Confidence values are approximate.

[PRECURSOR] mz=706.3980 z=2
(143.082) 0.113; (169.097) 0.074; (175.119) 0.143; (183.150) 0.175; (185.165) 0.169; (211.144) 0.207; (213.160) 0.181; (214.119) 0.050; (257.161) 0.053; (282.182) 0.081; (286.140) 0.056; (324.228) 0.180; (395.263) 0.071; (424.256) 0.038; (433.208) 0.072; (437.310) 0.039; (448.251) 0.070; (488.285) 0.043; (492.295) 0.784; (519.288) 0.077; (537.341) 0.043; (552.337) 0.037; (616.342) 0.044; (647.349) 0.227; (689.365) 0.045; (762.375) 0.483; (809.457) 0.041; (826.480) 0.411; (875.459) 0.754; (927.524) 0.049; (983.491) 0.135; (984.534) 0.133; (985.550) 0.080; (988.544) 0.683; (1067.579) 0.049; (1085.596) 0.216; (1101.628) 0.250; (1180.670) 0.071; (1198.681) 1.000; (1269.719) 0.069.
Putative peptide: AAAPLLLDQASSVR
How sure: 0.99
Alternative assignments: nothing close
Mods: none
Formula: C61H106N18O20
Monoisotopic mass: 1410.7831 Da
Matched intensity: 67%
Backbone bonds with an ion: 10 of 13
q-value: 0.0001
Protein's organism: Trichoplusia ni
Neutral mass: 1410.781 Da
Order not shown by the fragments: S11-V13
Assigned peaks:
1198.681,y11+
875.459,y8+
988.544,y9+
762.375,y7+
1101.628,y10+
647.349,y6+
211.144,internal PL
324.228,internal PLL
183.150,internal PL-CO
175.119,y1+
143.082,b2+
282.182,internal APL
519.288,y5+
169.097,internal AP
1180.670,y11-H2O+
395.263,internal APLL
448.251,y4+
1269.719,y12+
257.161,y2-NH3+
214.119,b3+
537.341,b6+
437.310,internal PLLL
424.256,b5+
552.337,internal PLLLD

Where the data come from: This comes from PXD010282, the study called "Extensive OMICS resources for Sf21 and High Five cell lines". Organisms in this study: Spodoptera frugiperda and Trichoplusia ni. Proteolysis was carried out with trypsin. Processing: isotope clusters collapsed and converted to charge 1; other peaks left as measured.